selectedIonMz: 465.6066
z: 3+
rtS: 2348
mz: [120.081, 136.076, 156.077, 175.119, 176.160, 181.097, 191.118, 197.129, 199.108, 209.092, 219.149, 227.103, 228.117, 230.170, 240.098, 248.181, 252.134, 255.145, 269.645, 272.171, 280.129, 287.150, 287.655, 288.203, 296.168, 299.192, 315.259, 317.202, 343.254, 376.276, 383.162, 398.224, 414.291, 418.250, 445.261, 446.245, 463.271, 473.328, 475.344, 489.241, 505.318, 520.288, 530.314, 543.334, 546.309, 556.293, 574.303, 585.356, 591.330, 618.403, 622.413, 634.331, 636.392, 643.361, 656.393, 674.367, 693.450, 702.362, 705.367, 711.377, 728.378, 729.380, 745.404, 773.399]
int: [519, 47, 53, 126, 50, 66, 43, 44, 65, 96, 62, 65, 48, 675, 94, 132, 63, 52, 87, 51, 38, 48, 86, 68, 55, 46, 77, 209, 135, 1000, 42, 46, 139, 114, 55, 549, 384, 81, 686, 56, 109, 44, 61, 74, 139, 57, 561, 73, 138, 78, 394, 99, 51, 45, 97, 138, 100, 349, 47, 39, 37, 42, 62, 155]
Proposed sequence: [TMT6plex]-SEQQAFVK[TMT6plex] - 99%
Elemental formula: C57[13C]8H105N13[15N]2O18
Theoretical neutral mass: 1393.7971 Da
Error: +0.6 ppm
Source protein: 205 kDa microtubule-associated protein (Map205, P23226)
Species: Drosophila melanogaster
Observed mass: 1393.798 Da
Stretches of unproven order: none
Labelled peaks: [(376.276, "y1"), (475.344, "y2"), (230.170, "cleaved tag"), (574.303, "b3"), (446.245, "b2"), (120.081, "imm F"), (622.413, "y3"), (702.362, "b4"), (317.202, "b1"), (773.399, "b5"), (546.309, "a3"), (674.367, "a4"), (418.250, "a2"), (693.450, "y4"), (745.404, "a5"), (556.293, "b3-H2O")]

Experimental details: This one is from Drosophila melanogaster. Recorded for this sample: run type: fraction series; strain: w1118; material: thorax (skeletal muscle), male; mixed conditions: age 1 week and 8 weeks; fraction: 15. Proteins were digested with trypsin. MS/MS on Orbitrap Fusion, fragmentation by HCD.